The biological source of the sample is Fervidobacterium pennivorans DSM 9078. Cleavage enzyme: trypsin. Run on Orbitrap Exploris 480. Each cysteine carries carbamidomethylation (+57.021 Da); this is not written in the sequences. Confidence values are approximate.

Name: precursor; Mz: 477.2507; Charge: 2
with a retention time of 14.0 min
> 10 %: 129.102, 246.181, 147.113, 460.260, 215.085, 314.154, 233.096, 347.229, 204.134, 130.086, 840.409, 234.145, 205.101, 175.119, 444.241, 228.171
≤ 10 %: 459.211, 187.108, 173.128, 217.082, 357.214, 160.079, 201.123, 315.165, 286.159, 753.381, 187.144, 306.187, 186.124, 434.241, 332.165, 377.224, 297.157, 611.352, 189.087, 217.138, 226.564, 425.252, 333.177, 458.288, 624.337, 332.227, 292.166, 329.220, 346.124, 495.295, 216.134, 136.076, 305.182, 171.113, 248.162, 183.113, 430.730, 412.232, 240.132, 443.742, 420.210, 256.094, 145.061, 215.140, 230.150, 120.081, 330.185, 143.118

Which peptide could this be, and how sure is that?
1) ISEEYKGK | probable
2) LSEEYKGK | unlikely

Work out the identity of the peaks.
147.113 -> y1 | 204.134 -> y2 | 332.227 -> y3 | 495.295 -> y4 | 624.337 -> y5 | 753.381 -> y6 | 840.409 -> y7 | 201.123 -> b2 | 459.211 -> b4 | 129.102 -> y1-H2O | 130.086 -> y1-NH3 | 186.124 -> y2-H2O | 187.108 -> y2-NH3 | 183.113 -> b2-H2O | 173.128 -> a2 | 346.124 -> internal-SEE | 136.076 -> Imm-Y

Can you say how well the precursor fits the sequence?
The calculated m/z comes out at 477.2506, for an error of +0.3 ppm.

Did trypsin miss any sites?
The number of missed sites is 1: after K6.

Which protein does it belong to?
Flagellar motor protein (Ferpe_0036, H9U9K5), residues 88 to 95.

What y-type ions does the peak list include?
y1, y2, y3, y4, y5, y6 and y7.